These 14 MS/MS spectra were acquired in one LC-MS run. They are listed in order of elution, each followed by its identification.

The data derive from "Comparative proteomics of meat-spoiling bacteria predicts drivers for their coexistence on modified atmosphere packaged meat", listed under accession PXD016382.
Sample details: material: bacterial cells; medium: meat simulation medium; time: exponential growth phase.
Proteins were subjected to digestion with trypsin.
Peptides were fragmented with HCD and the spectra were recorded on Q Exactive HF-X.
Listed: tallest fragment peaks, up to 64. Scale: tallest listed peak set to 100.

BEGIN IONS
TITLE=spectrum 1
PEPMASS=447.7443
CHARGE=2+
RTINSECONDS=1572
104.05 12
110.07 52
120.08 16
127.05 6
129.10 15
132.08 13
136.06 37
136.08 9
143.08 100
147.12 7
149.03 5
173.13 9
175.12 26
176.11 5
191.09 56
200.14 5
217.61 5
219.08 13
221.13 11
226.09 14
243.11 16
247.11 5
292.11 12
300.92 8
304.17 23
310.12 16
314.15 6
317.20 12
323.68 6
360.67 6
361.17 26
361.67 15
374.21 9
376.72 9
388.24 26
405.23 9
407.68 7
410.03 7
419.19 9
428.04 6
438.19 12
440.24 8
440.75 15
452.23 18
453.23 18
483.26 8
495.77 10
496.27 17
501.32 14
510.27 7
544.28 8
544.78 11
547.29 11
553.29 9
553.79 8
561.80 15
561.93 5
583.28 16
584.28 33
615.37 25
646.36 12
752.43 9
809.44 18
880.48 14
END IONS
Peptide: FTVKDER
How sure: 0.90
Could also be: none in contention
Intensity explained: 13%
What each peak is:
- 175.12: y(1)
- 304.17: y(2)
- 419.19: y(3)
- 547.29: y(4)
- 646.36: y(5)
- 323.68: y(5)^2+
- 374.21: y(6)^2+
- 221.13: a(2)
- 120.08: F immonium

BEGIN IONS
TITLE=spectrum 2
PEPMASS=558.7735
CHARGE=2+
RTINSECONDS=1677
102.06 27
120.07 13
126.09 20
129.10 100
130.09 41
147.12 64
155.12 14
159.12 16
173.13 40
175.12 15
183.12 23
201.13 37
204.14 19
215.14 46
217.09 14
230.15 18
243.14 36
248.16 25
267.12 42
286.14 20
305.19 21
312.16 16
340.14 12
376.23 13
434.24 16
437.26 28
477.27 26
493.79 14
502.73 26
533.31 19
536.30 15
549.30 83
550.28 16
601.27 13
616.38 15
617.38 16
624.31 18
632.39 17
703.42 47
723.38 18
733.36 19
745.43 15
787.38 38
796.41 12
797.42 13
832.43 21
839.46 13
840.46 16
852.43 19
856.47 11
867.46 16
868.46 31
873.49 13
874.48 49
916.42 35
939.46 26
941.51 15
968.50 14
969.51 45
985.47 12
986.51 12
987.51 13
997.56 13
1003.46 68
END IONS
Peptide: LSEYM[+15.9949]TATGK
How sure: 0.99
Could also be: none in contention
Intensity explained: 40%
What each peak is:
- 147.12: y(1)
- 204.14: y(2)
- 305.19: y(3)
- 376.23: y(4)
- 477.27: y(5)
- 624.31: y(6)
- 787.38: y(7)
- 916.42: y(8)
- 1003.46: y(9)
- 201.13: b(2)
- 129.10: y(1)-18
- 130.09: y(1)-17
- 723.38: y(7)-64
- 852.43: y(8)-64
- 939.46: y(9)-64
- 183.12: b(2)-18
- 312.16: b(3)-18
- 173.13: a(2)
- 102.06: E immonium

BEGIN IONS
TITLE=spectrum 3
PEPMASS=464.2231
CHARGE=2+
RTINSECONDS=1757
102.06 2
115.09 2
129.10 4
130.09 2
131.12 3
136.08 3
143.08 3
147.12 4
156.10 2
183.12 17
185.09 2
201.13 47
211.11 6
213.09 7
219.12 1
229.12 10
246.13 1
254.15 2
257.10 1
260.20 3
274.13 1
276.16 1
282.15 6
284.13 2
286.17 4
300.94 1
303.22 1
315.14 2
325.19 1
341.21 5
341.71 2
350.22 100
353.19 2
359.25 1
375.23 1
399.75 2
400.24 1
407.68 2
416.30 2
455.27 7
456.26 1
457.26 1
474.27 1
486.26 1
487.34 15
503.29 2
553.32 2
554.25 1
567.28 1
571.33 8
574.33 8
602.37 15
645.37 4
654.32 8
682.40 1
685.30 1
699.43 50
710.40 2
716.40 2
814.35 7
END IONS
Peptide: IC[+57.0215]SGSFEK
How sure: 0.90
Could also be: none in contention
Intensity explained: 8%
What each peak is:
- 147.12: y(1)
- 276.16: y(2)
- 567.28: y(5)
- 654.32: y(6)
- 814.35: y(7)
- 407.68: y(7)^2+
- 274.13: b(2)
- 129.10: y(1)-18
- 130.09: y(1)-17
- 246.13: a(2)
- 102.06: E immonium

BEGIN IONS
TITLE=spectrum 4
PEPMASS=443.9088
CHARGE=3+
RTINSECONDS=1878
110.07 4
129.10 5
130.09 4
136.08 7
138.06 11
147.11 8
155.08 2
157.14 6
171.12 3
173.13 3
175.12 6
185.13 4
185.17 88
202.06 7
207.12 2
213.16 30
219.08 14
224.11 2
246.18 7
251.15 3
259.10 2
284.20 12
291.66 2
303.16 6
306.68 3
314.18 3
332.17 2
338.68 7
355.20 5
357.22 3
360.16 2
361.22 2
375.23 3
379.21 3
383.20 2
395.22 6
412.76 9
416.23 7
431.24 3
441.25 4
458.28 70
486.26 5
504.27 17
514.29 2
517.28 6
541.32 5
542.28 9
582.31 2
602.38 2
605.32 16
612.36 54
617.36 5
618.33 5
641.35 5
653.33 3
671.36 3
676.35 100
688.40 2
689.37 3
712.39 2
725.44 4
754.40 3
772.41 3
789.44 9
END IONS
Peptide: HLGAYVATTGSPR
How sure: 0.90
Could also be: none in contention
Intensity explained: 10%
What each peak is:
- 175.12: y(1)
- 416.23: y(4)
- 517.28: y(5)
- 618.33: y(6)
- 689.37: y(7)
- 251.15: b(2)
- 379.21: b(4)
- 542.28: b(5)
- 641.35: b(6)
- 712.39: b(7)
- 671.36: y(7)-18
- 514.29: a(5)
- 110.07: H immonium
- 136.08: Y immonium

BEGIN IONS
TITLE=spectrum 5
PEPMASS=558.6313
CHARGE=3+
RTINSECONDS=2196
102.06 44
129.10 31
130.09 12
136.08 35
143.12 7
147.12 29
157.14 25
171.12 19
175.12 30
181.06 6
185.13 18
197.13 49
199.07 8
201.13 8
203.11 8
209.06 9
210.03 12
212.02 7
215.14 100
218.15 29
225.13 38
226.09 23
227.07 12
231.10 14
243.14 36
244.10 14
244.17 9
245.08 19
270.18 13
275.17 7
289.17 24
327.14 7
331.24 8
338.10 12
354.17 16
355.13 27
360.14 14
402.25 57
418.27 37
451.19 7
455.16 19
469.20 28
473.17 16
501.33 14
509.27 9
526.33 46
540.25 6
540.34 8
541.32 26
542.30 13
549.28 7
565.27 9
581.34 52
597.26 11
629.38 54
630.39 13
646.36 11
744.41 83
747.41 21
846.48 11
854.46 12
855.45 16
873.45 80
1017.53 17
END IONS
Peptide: LATEEIYTNNHLQK
How sure: 0.90
Could also be: none in contention
Intensity explained: 16%
What each peak is:
- 147.12: y(1)
- 275.17: y(2)
- 854.46: y(7)
- 1017.53: y(8)
- 509.27: y(8)^2+
- 185.13: b(2)
- 129.10: y(1)-18
- 130.09: y(1)-17
- 157.14: a(2)
- 102.06: E immonium
- 136.08: Y immonium
Further peaks fit a co-eluting peptide: ELEDAGVINR, charge 2, m/z 558.30; its peaks: y(1) 175.12, b(2) 243.14, y(2) 289.17, y(3) 402.25, y(6) 629.38, y(7) 744.41, y(8) 873.45

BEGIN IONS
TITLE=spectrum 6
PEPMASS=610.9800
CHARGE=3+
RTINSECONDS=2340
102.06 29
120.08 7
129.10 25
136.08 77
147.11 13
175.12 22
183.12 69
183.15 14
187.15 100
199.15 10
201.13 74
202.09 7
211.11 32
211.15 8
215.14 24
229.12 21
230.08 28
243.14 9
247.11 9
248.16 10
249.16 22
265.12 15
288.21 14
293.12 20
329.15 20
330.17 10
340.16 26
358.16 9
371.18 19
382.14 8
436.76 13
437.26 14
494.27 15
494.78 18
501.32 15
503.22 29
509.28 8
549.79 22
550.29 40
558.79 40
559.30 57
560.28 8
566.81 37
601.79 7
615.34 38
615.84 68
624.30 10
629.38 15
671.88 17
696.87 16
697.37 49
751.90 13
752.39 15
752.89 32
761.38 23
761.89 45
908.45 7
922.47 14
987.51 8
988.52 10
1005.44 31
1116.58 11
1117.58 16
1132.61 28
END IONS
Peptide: NDVC[+57.0215]PLPLSSTENTKR
How sure: 0.90
Could also be: none in contention
Intensity explained: 16%
What each peak is:
- 175.12: y(1)
- 922.47: y(8)
- 1132.61: y(10)
- 566.81: y(10)^2+
- 671.88: y(12)^2+
- 751.90: y(13)^2+
- 230.08: b(2)
- 329.15: b(3)
- 509.28: y(9)-18^2+
- 202.09: a(2)
- 102.06: E immonium
- 752.39: y(13)^2+ isotope

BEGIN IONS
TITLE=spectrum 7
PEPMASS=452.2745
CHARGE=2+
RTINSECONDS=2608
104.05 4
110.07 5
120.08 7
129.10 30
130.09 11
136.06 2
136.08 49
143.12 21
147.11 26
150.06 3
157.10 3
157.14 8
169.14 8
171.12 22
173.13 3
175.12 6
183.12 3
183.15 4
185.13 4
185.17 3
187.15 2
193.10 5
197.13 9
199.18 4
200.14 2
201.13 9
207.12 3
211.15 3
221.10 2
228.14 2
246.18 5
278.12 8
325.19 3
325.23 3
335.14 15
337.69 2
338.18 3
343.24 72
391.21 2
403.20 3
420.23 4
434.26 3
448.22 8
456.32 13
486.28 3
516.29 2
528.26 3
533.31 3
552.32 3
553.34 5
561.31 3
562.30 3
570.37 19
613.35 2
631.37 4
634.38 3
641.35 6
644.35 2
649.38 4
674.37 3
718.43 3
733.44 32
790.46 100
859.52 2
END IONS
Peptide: LGYNLPVK
How sure: 0.99
Could also be: none in contention
Intensity explained: 79%
What each peak is:
- 147.11: y(1)
- 246.18: y(2)
- 343.24: y(3)
- 456.32: y(4)
- 570.37: y(5)
- 733.44: y(6)
- 790.46: y(7)
- 171.12: b(2)
- 448.22: b(4)
- 561.31: b(5)
- 129.10: y(1)-18
- 130.09: y(1)-17
- 325.23: y(3)-18
- 553.34: y(5)-17
- 143.12: a(2)
- 420.23: a(4)
- 533.31: a(5)
- 169.14: internal-PV-28
- 183.15: internal-LP-28
- 193.10: internal-GY-28
- 197.13: internal-PV
- 200.14: internal-NL-28
- 211.15: internal-LP
- 221.10: internal-GY
- 228.14: internal-NL
- 278.12: internal-YN
- 335.14: internal-GYN
- 391.21: internal-YNL
- 136.08: Y immonium

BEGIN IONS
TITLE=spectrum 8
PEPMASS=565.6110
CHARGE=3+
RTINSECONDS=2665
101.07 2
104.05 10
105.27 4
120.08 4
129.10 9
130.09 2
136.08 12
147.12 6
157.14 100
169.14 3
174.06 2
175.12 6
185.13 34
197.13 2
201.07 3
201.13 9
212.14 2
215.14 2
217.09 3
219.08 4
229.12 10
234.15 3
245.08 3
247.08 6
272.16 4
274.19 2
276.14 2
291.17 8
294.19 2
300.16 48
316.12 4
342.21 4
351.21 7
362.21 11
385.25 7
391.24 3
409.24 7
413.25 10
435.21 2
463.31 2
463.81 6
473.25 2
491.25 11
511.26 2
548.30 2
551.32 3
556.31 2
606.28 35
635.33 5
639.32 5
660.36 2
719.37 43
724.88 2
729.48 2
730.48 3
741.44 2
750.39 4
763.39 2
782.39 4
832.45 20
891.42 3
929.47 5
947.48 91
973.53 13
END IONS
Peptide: MDEAM[+15.9949]KPLQSLMER
How sure: 0.90
Could also be: none in contention
Intensity explained: 11%
What each peak is:
- 175.12: y(1)
- 435.21: y(3)
- 548.30: y(4)
- 635.33: y(5)
- 763.39: y(6)
- 973.53: y(8)
- 551.32: y(9)^2+
- 660.36: y(11)^2+
- 724.88: y(12)^2+
- 782.39: y(13)^2+
- 247.08: b(2)
- 750.39: y(13)-64^2+
- 219.08: a(2)
- 101.07: Q immonium
- 104.05: M immonium
Further peaks fit a co-eluting peptide: AIDLLDEAGSK, charge 2, m/z 566.31; its peaks: y(1) 147.12, b(2) 185.13, y(2) 234.15, y(3) 291.17, b(3) 300.16, y(4) 362.21, b(4) 413.25, y(5) 491.25, y(6) 606.28, y(7) 719.37, y(8) 832.45, y(9) 947.48

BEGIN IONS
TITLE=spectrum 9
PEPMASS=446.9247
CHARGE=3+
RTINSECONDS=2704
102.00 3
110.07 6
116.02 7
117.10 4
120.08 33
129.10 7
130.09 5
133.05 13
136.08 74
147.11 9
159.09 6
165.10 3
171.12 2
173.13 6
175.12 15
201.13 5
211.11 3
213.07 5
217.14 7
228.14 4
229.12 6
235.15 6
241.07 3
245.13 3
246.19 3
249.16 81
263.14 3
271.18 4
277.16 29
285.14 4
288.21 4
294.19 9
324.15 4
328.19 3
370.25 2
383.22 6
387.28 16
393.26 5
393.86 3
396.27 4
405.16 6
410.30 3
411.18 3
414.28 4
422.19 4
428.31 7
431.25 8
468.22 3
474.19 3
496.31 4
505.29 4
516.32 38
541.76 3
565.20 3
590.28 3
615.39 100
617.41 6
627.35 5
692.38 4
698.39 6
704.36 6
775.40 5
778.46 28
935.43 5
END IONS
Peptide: KIATFGDNVFVK
How sure: 0.90
Could also be: none in contention
Intensity explained: 10%
What each peak is:
- 147.11: y(1)
- 246.19: y(2)
- 393.26: y(3)
- 414.28: b(4)
- 130.09: y(1)-17
- 704.36: y(6)-17
- 396.27: b(4)-18
- 120.08: F immonium

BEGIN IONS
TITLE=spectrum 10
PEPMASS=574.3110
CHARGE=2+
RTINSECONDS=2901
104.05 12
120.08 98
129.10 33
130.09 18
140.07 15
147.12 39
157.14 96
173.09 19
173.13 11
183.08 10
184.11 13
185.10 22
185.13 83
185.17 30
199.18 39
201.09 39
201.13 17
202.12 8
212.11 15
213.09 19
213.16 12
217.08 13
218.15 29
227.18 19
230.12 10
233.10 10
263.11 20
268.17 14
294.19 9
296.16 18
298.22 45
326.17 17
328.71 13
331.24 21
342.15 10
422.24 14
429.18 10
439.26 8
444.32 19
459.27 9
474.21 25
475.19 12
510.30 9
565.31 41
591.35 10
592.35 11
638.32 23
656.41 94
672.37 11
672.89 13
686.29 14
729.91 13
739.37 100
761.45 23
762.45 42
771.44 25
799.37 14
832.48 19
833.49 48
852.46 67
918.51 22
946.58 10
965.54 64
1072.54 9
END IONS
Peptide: QTFDPDILAK
How sure: 0.99
Could also be: none in contention
Intensity explained: 39%
What each peak is:
- 147.12: y(1)
- 218.15: y(2)
- 331.24: y(3)
- 444.32: y(4)
- 656.41: y(6)
- 328.71: y(6)^2+
- 771.44: y(7)
- 918.51: y(8)
- 230.12: b(2)
- 129.10: y(1)-18
- 130.09: y(1)-17
- 201.13: y(2)-17
- 212.11: b(2)-18
- 213.09: b(2)-17
- 474.21: b(4)-18
- 475.19: b(4)-17
- 686.29: b(6)-18
- 799.37: b(7)-18
- 202.12: a(2)
- 565.31: parent-18^2+
- 298.22: internal-ILA
- 326.17: internal-PDI
- 439.26: internal-PDIL
- 120.08: F immonium

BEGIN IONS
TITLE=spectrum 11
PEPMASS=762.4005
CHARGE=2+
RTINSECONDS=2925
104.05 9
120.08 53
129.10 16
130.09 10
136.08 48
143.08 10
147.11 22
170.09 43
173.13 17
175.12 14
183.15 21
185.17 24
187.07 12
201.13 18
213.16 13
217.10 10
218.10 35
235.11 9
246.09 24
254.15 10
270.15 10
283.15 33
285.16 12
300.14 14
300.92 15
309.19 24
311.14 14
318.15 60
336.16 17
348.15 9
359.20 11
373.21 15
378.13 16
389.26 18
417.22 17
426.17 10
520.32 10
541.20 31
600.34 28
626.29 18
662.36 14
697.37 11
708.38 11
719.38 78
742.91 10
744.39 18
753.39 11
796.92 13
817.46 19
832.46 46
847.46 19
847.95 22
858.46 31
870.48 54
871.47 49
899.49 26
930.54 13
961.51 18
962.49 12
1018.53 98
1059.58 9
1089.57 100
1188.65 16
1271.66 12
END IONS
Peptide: FSTVAGELGSADTLR
How sure: 0.99
Could also be: none in contention
Intensity explained: 39%
What each peak is:
- 175.12: y(1)
- 389.26: y(3)
- 662.36: y(6)
- 719.38: y(7)
- 832.46: y(8)
- 961.51: y(9)
- 1018.53: y(10)
- 1089.57: y(11)
- 1188.65: y(12)
- 235.11: b(2)
- 336.16: b(3)
- 217.10: b(2)-18
- 318.15: b(3)-18
- 417.22: b(4)-18
- 753.39: parent-18^2+
- 359.20: internal-STVA
- 120.08: F immonium

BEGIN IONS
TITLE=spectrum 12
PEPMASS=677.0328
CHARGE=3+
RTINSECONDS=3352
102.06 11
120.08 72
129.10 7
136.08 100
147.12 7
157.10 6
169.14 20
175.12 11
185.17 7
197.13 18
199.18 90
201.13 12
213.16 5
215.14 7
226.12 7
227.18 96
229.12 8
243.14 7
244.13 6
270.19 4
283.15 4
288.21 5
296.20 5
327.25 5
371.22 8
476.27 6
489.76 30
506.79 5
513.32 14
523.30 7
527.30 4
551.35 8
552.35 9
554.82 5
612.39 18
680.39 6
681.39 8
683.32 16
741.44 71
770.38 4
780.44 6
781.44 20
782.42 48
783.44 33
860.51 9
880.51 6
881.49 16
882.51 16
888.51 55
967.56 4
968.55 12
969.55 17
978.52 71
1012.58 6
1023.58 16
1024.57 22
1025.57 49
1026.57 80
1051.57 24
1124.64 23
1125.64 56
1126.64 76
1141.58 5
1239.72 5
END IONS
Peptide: RATLAVEFYPVVC[+57.0215]GTAFK
How sure: 0.90
Could also be: none in contention
Intensity explained: 37%
What each peak is:
- 147.12: y(1)
- 523.30: y(5)
- 978.52: y(9)
- 489.76: y(9)^2+
- 513.32: b(5)
- 612.39: b(6)
- 741.44: b(7)
- 371.22: b(7)^2+
- 888.51: b(8)
- 1051.57: b(9)
- 129.10: y(1)-18
- 860.51: a(8)
- 1023.58: a(9)
- 296.20: internal-PVV
- 102.06: E immonium
- 120.08: F immonium
- 136.08: Y immonium

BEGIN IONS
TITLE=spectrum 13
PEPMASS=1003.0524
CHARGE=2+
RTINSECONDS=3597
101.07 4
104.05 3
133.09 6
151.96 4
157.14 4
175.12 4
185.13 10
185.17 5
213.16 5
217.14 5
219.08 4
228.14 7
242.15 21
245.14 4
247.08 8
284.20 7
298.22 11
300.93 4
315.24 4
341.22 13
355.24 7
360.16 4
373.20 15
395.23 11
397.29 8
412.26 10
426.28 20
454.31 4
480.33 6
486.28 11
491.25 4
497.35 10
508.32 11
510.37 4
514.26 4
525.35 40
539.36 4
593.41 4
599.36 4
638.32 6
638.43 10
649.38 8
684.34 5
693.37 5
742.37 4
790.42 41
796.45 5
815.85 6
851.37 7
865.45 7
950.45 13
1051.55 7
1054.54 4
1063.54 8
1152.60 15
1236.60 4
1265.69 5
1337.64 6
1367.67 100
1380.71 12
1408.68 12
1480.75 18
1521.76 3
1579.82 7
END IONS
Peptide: ALLQVIPSEEEFPYTIR
How sure: 0.99
Could also be: none in contention
Intensity explained: 58%
What each peak is:
- 175.12: y(1)
- 649.38: y(5)
- 796.45: y(6)
- 1054.54: y(8)
- 1367.67: y(11)
- 684.34: y(11)^2+
- 1480.75: y(12)
- 1579.82: y(13)
- 790.42: y(13)^2+
- 185.13: b(2)
- 298.22: b(3)
- 426.28: b(4)
- 525.35: b(5)
- 638.43: b(6)
- 508.32: b(5)-17
- 157.14: a(2)
- 497.35: a(5)
- 228.14: internal-QV
- 242.15: internal-LQ
- 341.22: internal-LQV
- 355.24: internal-LLQ
- 454.31: internal-LLQV
- 101.07: Q immonium
Further peaks fit a co-eluting peptide: VIEDGIDITSVNIGGMAFR, charge 2, m/z 1004.03; its peaks: b(2) 213.16, b(5) 514.26, y(6) 638.32, b(7) 742.37, y(8) 865.45, y(10) 1051.55, y(11) 1152.60, y(12) 1265.69, y(13) 1380.71

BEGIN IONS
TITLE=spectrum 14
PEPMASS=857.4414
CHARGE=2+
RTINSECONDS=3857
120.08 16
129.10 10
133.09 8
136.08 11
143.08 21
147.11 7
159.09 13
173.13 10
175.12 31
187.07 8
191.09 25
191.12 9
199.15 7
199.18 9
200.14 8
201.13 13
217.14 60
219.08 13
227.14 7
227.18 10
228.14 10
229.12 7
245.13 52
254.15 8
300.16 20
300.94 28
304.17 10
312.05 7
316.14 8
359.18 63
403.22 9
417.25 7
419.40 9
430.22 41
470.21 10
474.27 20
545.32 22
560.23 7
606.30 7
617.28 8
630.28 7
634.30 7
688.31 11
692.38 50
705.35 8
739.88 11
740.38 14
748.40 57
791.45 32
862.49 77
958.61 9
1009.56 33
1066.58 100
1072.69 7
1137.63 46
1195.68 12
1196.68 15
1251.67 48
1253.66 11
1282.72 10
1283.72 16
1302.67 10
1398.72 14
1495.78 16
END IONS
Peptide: SMPFNAGFAVFAGLER
How sure: 0.99
Could also be: none in contention
Intensity explained: 71%
What each peak is:
- 175.12: y(1)
- 304.17: y(2)
- 417.25: y(3)
- 474.27: y(4)
- 545.32: y(5)
- 692.38: y(6)
- 791.45: y(7)
- 862.49: y(8)
- 1009.56: y(9)
- 1066.58: y(10)
- 1137.63: y(11)
- 1251.67: y(12)
- 1398.72: y(13)
- 1495.78: y(14)
- 748.40: y(14)^2+
- 219.08: b(2)
- 316.14: b(3)
- 739.88: y(14)-17^2+
- 560.23: b(5)-17
- 630.28: b(6)-18
- 191.09: a(2)
- 217.14: internal-PF-28
- 245.13: internal-PF
- 300.16: internal-GLE
- 359.18: internal-PFN
- 430.22: internal-PFNA
- 120.08: F immonium
- 740.38: y(14)-17^2+ isotope